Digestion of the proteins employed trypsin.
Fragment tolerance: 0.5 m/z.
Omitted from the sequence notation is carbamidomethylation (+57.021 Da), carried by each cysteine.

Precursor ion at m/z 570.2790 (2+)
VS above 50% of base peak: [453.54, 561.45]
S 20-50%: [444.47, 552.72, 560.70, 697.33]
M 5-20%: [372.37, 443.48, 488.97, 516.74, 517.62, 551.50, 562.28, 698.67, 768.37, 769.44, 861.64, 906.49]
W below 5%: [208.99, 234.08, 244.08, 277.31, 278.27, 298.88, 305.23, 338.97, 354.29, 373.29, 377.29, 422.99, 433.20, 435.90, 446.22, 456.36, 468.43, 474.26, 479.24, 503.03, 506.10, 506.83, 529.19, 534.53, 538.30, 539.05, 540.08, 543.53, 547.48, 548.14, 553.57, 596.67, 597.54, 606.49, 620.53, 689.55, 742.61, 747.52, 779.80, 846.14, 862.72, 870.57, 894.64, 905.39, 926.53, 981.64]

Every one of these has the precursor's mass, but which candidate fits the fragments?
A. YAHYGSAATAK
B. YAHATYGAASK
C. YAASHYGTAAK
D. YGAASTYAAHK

Selected: B, YAHATYGAASK. Matched b and y ions by option: 6 for A, 14 for B, 5 for C and 2 for D.

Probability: 99%
Explained peaks: 234.08 is y2 | 305.23 is y3 | 433.20 is y5 | 697.33 is y7 | 768.37 is y8 | 905.39 is y9 | 453.54 is y9++ | 372.37 is b3 | 906.49 is b9 | 444.47 is y9-H2O++ | 561.45 is precursor-H2O++ | 373.29 is b3 isotope | 769.44 is y8 isotope